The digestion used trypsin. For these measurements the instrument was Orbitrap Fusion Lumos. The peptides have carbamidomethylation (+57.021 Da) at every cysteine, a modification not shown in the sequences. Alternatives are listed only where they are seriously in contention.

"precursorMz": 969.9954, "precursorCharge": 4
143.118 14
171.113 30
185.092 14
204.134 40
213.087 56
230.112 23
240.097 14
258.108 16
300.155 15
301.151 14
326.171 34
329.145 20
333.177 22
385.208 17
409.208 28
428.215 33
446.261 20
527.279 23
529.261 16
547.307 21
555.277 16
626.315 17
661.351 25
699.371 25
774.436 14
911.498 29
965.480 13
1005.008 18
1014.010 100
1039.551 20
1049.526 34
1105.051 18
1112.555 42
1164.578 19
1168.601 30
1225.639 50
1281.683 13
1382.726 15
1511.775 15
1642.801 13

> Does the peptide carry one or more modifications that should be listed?
Negative.

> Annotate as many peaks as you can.
* 204.134 = y2
* 333.177 = y3
* 446.261 = y4
* 547.307 = y5
* 661.351 = y6
* 774.436 = y7
* 911.498 = y8
* 1039.551 = y9
* 1168.601 = y10
* 1281.683 = y11
* 1382.726 = y12
* 1511.775 = y13
* 1642.801 = y14
* 965.480 = y17++
* 1014.010 = y18++
* 1049.526 = y19++
* 171.113 = b2
* 300.155 = b3
* 428.215 = b4
* 527.279 = b5
* 1112.555 = b11
* 1225.639 = b12
* 1005.008 = y18-H2O++
* 1105.051 = y20-NH3++
* 143.118 = a2
* 185.092 = PS internal
* 213.087 = PD internal
* 230.112 = TQ internal
* 240.097 = EQ-H2O internal
* 258.108 = EQ internal
* 301.151 = DKG internal
* 326.171 = DIP internal
* 329.145 = AEQ internal
* 385.208 = VGID internal
* 555.277 = PDLTQ internal
* 626.315 = PDLTQA internal

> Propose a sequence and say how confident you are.
VAEQVGIDKGDIPDLTQAPSSLMETLEQHLNTLEGK
Confidence in the match: very high

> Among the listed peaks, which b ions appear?
b2, b3, b4, b5, b11 and b12.